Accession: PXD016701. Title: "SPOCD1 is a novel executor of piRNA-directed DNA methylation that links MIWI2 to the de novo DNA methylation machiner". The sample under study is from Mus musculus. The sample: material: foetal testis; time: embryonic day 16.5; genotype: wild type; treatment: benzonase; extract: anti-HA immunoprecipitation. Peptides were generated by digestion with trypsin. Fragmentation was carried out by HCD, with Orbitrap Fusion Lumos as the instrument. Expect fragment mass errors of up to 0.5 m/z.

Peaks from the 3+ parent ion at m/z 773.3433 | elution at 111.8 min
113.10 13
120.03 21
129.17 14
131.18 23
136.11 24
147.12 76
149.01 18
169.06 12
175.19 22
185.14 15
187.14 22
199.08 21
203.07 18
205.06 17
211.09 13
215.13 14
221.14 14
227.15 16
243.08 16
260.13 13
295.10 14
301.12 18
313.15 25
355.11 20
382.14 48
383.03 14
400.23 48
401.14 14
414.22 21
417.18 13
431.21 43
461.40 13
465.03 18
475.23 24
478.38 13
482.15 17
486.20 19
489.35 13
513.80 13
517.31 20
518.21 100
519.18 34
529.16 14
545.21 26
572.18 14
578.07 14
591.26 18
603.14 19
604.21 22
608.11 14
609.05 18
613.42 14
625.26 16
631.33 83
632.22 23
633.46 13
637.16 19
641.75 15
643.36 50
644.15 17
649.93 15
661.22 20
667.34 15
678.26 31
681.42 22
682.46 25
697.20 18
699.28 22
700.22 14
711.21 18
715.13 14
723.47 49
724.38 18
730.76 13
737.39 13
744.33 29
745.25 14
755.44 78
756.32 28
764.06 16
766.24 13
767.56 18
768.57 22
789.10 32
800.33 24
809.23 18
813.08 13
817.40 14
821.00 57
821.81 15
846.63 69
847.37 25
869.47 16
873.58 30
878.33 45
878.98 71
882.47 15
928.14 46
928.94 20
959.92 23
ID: (pyro)-QSNSYDMFM(ox)RGEEILSGAQR
Chance of being right: 0.98
Close rivals: none in contention
PTMs: cyclisation to pyroglutamate on the N-terminus and oxidation on M9
Theoretical neutral mass: 2317.0103 Da
Error: -1.0 ppm
Intensity explained: 38%
Cleavages seen: 11 of 19
Species: Mus musculus
Observed mass: 2317.008 Da
Order taken from the database: Q1-S2, F8-E12, E13-I14, G17-Q19
Fragment assignments: imm(F) 120.03, imm(Y) 136.11, y1 175.19, b2 199.08, b3-H2O 295.10, b3 313.15, b4-H2O 382.14, b4-H2O isotope 383.03, b4 400.23, b4 isotope 401.14, y4-NH3 414.22, y4 431.21, y5 518.21, y5 isotope 519.18, b5-H2O 545.21, y6 631.33, y6 isotope 632.22, b6-NH3 661.22, b6 678.26, b12^2+ 723.47, y13^2+ 755.44, b7 809.23, y14^2+ 821.00, y8 873.58, y15^2+ 878.33, y16^2+ 959.92